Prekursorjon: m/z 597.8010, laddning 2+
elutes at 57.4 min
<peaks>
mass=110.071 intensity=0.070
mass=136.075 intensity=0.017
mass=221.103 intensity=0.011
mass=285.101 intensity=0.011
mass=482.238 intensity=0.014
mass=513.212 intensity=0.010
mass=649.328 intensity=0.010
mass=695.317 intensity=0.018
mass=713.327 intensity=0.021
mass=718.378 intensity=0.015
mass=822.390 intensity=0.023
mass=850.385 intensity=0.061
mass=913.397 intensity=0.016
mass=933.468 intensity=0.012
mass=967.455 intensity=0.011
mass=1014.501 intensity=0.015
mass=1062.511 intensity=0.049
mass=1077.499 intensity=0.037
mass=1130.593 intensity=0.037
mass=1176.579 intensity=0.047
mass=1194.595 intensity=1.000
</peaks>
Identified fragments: 285.101 b2 | 513.212 b4 | 713.327 b6 | 850.385 b7 | 482.238 b8++ | 221.103 b2-CH4SO | 649.328 b6-CH4SO | 695.317 b6-H2O | 822.390 a7 | 1194.595 precursor | 110.071 immonium H
Rank 1: HM(+15.99)IDLSHINV 99%
Error: +1.0 ppm
Share of listed intensity explained: 83%
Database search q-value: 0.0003
Source protein: RNA-binding protein 33 (RBM33, Q96EV2)
Residues: 1156-1165
Taxon: Homo sapiens
Measured neutral mass: 1193.587 Da
Stretches of unproven order: H1-M2, I3-D4, L5-S6, N9-V10

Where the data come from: The sample originates from Homo sapiens. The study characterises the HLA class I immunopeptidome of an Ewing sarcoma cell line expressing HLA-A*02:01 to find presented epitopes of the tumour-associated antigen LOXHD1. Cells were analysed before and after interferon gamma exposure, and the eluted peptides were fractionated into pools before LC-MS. Sample details: run type: fraction series; strain: SK-N-MC expressing HLA-A*02:01; material: cells; health: Ewing sarcoma; treatment: untreated; extract: HLA class I peptides (bb7.2 immunoprecipitation); fraction: 3. Keep in mind that nobody digested this sample with a protease before measuring it. For these measurements the instrument was Orbitrap Fusion.